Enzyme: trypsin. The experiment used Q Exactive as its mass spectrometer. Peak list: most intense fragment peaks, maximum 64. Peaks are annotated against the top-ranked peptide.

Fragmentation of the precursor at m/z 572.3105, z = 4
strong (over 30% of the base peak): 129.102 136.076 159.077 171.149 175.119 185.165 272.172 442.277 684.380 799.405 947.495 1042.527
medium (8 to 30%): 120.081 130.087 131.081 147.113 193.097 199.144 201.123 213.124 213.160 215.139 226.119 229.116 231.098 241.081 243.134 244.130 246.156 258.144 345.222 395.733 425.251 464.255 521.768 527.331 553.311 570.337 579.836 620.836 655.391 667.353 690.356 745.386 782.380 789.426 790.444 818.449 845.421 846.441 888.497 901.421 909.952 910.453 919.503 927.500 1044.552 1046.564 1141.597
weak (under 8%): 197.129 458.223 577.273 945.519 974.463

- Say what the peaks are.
  131.081 -> a2+; 136.076 -> imm. Y; 159.077 -> b2+; 171.149 -> int. VV-CO; 175.119 -> y1+; 185.165 -> int. VL-CO; 197.129 -> int. PV; 199.144 -> int. VV; 201.123 -> int. EV-CO; 213.160 -> int. VL; 226.119 -> int. QP; 229.116 -> int. EV; 244.130 -> int. DK; 246.156 -> y2+; 258.144 -> b3+; 345.222 -> y3+; 425.251 -> y4-NH3+; 442.277 -> y4+; 458.223 -> int. VDKD; 464.255 -> y8++; 521.768 -> y9++; 527.331 -> b5+; 553.311 -> y5-NH3+; 570.337 -> y5+; 577.273 -> int. RQYE; 620.836 -> y11++; 655.391 -> b6+; 667.353 -> y6-NH3+; 684.380 -> y6+; 782.380 -> y7-NH3+; 799.405 -> y7+; 818.449 -> b7+; 919.503 -> a8+; 927.500 -> y8+; 947.495 -> b8+; 1042.527 -> y9+; 1046.564 -> b9+; 1141.597 -> y10+

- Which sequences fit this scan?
  TGVLRQYEVVVDKDNQPVAR [0.99]

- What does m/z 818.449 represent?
  Peak m/z 818.449 -> b7+: the first 7 residues (TGVLRQY), charge 1+.

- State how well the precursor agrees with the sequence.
  Since the calculated m/z is 572.3105, the error works out to 0.0 ppm.

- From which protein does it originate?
  PHD-type domain-containing protein (CC77DRAFT_1033834, A0A177DDF2, Alternaria alternata), residues 551 to 570; it is shared, with other genes numbering 1.

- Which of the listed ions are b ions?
  b2, b3, b5, b6, b7, b8 and b9.